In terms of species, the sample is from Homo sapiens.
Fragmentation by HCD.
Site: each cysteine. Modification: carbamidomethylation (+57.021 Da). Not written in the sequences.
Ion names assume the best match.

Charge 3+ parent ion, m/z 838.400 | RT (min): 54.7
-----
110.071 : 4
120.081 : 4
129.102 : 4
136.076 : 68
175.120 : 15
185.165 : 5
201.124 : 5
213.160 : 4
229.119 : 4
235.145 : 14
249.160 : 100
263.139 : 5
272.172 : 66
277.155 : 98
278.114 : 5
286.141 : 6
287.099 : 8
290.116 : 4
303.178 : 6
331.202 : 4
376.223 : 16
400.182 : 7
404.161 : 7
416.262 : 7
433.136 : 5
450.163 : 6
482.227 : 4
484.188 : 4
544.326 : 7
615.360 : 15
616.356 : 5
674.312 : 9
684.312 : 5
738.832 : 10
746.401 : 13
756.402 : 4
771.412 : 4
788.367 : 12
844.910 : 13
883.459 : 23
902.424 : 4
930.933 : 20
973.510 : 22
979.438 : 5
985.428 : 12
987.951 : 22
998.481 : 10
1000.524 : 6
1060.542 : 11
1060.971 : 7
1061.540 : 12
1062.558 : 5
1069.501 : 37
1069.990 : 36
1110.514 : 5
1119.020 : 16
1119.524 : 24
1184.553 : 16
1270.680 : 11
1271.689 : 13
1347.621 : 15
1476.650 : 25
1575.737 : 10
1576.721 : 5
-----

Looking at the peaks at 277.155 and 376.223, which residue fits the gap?
Between the peaks lies a gap of 99.068, matching valine (V), for which the residue mass is 99.068.

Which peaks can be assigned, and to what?
249.160  a2
277.155  b2
136.076  Imm-Y
1476.650  y12
1119.524  y19 2+ iso1
883.459  y7
987.951  y17 2+
930.933  y16 2+
376.223  b3
1119.020  y19 2+
1184.553  y10
615.360  y5
1347.621  y11
175.120  y1
235.145  int. VY-CO
746.401  y6
844.910  y14 2+
788.367  y13 2+
985.428  b17 2+
738.832  y12 2+
998.481  y8
1575.737  y13
674.312  y11 2+
287.099  int. NGD
1060.971  y18-NH3 2+
416.262  y3
544.326  y4
400.182  int. NGDL
286.141  int. GDL
303.178  y2
450.163  int. YNGD
979.438  y17-NH3 2+
1110.514  y19-NH3 2+
263.139  int. VY
278.114  int. YN
185.165  int. LV-CO
201.124  int. DL-CO
902.424  y15 2+
110.071  Imm-H
229.119  int. DL
213.160  int. LV

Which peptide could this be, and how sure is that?
#1 YLVYNGDLVEYDADHMAQLQR, very high, 99%

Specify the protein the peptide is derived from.
Exocyst complex component 8 (EXOC8, Q8IYI6), residues 182 to 202.

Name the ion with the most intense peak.
The ion at m/z 249.160 is a2, corresponding to the first 2 residues (YL), charge 1+, minus CO.

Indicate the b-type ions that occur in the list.
b2, b3 and b17.

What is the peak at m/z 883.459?
m/z 883.459 is labelled y7, which refers to the last 7 residues (HMAQLQR), charge 1+.